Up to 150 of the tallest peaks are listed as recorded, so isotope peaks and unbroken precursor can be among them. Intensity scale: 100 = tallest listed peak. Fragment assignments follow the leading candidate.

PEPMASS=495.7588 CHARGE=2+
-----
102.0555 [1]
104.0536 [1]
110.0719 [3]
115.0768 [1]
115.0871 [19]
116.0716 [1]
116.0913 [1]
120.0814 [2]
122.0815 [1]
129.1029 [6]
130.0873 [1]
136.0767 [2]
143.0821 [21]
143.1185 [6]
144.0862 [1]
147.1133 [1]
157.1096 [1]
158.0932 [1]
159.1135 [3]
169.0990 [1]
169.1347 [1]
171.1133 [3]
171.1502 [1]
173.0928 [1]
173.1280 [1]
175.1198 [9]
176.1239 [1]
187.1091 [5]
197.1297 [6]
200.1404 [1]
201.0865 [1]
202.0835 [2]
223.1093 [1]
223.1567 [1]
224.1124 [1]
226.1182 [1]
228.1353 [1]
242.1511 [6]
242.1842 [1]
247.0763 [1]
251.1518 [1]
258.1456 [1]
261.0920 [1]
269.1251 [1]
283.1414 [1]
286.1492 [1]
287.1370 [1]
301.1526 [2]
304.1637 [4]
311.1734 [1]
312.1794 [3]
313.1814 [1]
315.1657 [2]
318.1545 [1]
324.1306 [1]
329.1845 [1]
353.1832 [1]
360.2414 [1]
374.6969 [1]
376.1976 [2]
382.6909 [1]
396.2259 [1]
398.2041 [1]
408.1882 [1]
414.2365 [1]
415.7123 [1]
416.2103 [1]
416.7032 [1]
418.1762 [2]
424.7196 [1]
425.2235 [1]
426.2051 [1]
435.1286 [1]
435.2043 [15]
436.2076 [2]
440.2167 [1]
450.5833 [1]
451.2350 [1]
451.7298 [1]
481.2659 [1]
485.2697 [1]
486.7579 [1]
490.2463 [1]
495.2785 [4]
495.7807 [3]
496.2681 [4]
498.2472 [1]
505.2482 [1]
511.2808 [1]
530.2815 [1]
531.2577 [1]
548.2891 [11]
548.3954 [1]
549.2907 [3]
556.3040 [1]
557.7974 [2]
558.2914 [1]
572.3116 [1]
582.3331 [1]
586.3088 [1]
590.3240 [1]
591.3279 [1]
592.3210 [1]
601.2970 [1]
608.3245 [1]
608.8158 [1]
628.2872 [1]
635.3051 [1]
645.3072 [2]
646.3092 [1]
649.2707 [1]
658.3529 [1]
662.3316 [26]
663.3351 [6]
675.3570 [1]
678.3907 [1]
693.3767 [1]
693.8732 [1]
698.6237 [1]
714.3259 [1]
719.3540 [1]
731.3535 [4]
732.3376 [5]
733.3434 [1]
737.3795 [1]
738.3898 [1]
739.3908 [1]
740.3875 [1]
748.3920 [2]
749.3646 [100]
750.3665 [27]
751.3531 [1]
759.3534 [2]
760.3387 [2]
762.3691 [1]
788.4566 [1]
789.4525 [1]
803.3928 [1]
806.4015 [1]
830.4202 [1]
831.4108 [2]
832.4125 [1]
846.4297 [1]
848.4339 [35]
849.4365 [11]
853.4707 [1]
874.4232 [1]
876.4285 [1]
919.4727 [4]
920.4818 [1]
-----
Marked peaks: 175.1198 y1 +R, 304.1637 y2 +E, 435.2043 y3 +M, 548.2891 y4 +L, 662.3316 y5 +N, 749.3646 y6 +S, 848.4339 y7 +V, 424.7196 y7^2+, 919.4727 y8 +A, 143.0821 b2 +AA, 242.1511 b3 +V, 329.1845 b4 +S, 157.1096 y1-H2O, 158.0932 y1-NH3, 286.1492 y2-H2O, 287.1370 y2-NH3, 418.1762 y3-NH3, 530.2815 y4-H2O, 531.2577 y4-NH3, 645.3072 y5-NH3, 731.3535 y6-H2O, 732.3376 y6-NH3, 830.4202 y7-H2O, 831.4108 y7-NH3, 415.7123 y7-H2O^2+, 451.2350 y8-H2O^2+, 451.7298 y8-NH3^2+, 311.1734 b4-H2O, 426.2051 b5-NH3, 115.0871 a2, 486.7579 precursor-H2O^2+, 143.1185 int AV-CO, 159.1135 int VS-CO, 169.0990 int VS-H2O, 171.1133 int AV, 187.1091 int VS, 200.1404 int NL-CO, 202.0835 int SN, 228.1353 int NL, 258.1456 int AVS, 261.0920 int ME, 283.1414 int VSN-H2O, 301.1526 int VSN, 315.1657 int SNL, 414.2365 int VSNL, 102.0555 imm E, 104.0536 imm M, 116.0913 a2 iso1, 144.0862 b2 iso1, 176.1239 y1 iso1, 416.2103 y7-H2O^2+ iso1, 425.2235 y7^2+ iso1, 436.2076 y3 iso1, 549.2907 y4 iso1, 646.3092 y5-NH3 iso1, 663.3351 y5 iso1, 733.3434 y6-NH3 iso1, 750.3665 y6 iso1, 832.4125 y7-NH3 iso1, 849.4365 y7 iso1, 920.4818 y8 iso1
Candidate: AAVSNLMER [0.99]
Modified residues: none
Formula: C40H71N13O14S
Explained intensity: 80%
Cleavages seen: 8 of 8
From protein: Glycerol-3-phosphate dehydrogenase [NAD(P)+] (gpsA, A0A8S0XC51)
Position in protein: 313-321
Protein's organism: Acididesulfobacillus acetoxydans

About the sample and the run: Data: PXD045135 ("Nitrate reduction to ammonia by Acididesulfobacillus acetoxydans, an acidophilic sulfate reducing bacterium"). Source organism: Acididesulfobacillus acetoxydans. Acididesulfobacillus acetoxydans, an acidophilic sulfate reducer, was grown with nitrate or sulfate as electron acceptor to find enzymes of dissimilatory nitrate reduction to ammonium. Comparative proteomics of four biological replicates per condition was performed. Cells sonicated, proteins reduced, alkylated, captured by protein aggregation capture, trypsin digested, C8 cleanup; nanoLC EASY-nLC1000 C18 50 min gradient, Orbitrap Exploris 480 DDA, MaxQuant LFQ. Proteolysis: trypsin. The instrument in this experiment was Orbitrap Exploris 480; ions were fragmented by HCD.